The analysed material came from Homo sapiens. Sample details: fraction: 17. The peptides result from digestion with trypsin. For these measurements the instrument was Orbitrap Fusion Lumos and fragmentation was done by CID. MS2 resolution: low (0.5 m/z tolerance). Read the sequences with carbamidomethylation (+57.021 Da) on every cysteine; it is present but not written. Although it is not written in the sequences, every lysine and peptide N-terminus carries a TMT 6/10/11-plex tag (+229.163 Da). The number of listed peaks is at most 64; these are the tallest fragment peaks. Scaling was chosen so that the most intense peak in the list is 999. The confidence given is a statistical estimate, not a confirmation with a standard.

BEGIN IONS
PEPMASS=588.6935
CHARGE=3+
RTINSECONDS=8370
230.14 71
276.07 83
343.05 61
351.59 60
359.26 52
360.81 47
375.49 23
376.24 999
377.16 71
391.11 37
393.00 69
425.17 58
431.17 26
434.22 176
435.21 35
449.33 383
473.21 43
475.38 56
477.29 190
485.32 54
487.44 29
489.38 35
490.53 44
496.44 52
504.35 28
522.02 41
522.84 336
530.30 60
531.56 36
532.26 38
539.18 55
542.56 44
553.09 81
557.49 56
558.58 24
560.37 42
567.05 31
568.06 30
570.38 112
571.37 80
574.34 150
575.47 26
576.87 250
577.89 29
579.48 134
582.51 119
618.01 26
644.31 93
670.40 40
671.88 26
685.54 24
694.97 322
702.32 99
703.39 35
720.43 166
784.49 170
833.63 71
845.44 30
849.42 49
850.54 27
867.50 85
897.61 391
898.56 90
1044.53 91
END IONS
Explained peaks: 359.26 is y1-NH3+ | 376.24 is y1+ | 377.16 is y1+ isotope | 434.22 is y5++ | 449.33 is b6++ | 477.29 is y2+ | 522.84 is b7++ | 557.49 is b3+ | 558.58 is b3+ isotope | 574.34 is y3-H2O+ | 575.47 is y3-H2O+ isotope | 644.31 is b9++ | 670.40 is b4+ | 694.97 is b10++ | 702.32 is y4-H2O+ | 720.43 is y4+ | 784.49 is b5+ | 849.42 is y5-H2O+ | 850.54 is y5-H2O+ isotope | 867.50 is y5+ | 897.61 is b6+ | 898.56 is b6+ isotope | 1044.53 is b7+
First choice: TLLLNIFQDTK, probability 99%
Mods: only the fixed ones; Theoretical neutral mass: 1763.0599 Da; Precursor mass error: -0.7 ppm; Share of listed intensity explained: 64%; Bond coverage: 7 of 10; Species: Homo sapiens; Residues whose order the peaks leave open: T1-L3, Q8-D9